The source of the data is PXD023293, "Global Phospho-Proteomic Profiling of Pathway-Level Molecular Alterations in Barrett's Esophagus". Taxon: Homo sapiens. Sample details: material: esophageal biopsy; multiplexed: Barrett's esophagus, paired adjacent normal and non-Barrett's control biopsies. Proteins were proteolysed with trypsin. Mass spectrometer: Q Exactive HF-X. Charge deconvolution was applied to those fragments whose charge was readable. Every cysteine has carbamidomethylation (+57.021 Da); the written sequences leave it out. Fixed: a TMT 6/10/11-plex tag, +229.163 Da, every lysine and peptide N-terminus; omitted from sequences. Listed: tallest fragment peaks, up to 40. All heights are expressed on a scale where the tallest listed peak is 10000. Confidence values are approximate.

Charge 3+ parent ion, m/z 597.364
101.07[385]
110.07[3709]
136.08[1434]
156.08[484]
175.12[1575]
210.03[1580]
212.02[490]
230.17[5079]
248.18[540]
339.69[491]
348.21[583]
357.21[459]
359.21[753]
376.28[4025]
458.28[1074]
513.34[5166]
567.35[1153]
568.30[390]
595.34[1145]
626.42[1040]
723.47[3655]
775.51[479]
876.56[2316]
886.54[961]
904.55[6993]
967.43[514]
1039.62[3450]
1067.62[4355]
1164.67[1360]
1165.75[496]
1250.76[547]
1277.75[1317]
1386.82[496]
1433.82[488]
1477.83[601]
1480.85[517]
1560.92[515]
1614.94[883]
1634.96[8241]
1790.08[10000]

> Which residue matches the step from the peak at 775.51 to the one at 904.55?
The two peaks differ by 129.04; this matches glutamate (E), residue mass 129.04.

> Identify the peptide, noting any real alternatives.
{"SKTEYPLHK": "99%"}

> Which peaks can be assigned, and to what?
110.07,imm. H
136.08,imm. Y
230.17,tag ion
348.21,PLH internal
376.28,y1
513.34,y2
626.42,y3
723.47,y4
775.51,b3
876.56,a4
886.54,y5
904.55,b4
1039.62,a5
1067.62,b5
1164.67,b6
1277.75,b7
1790.08,p

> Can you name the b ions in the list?
b3, b4, b5, b6 and b7.

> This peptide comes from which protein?
Rabankyrin-5 (ANKFY1, Q9P2R3), residues 216 to 224.